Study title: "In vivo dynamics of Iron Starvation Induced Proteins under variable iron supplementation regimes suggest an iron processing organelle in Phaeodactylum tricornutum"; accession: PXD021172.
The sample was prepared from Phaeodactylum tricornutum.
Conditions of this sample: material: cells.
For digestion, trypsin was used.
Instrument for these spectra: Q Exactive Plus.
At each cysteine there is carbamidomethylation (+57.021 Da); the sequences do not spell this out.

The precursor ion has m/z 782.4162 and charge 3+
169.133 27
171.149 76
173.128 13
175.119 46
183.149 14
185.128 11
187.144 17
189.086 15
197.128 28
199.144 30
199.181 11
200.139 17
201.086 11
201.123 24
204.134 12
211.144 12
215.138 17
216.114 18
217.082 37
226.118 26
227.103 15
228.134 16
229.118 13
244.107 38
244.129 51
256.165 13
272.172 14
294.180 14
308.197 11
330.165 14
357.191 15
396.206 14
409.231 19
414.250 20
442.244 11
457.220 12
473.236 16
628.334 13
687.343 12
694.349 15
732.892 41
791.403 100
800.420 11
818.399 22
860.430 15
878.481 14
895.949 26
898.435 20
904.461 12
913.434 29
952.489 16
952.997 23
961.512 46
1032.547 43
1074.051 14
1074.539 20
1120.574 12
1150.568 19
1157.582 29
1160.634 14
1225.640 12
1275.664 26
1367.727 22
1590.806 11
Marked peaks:
  175.12 y1
  694.35 y6
  791.40 y7
  396.21 y7^2
  961.51 y9
  1032.55 y10
  1160.63 y11
  1275.66 y12
  1590.81 y15
  860.43 y16^2
  895.95 y17^2
  952.49 y18^2
  199.14 b2
  256.17 b3
  442.24 b4
  473.24 y4-NH3
  171.15 a2
  414.25 a4
  357.19 int GWI
  953.00 y18^2 M+1
Putative peptide: VVGWIAETDVDKAGLPGFVSER
Est. probability: 0.90
Mods: none
Chemical formula: C106H165N27O33
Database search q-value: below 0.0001
From protein: Uncharacterized protein (PHATRDRAFT_47263, B7G3S5)
Location: 332-353
Observed mass: 2344.227 Da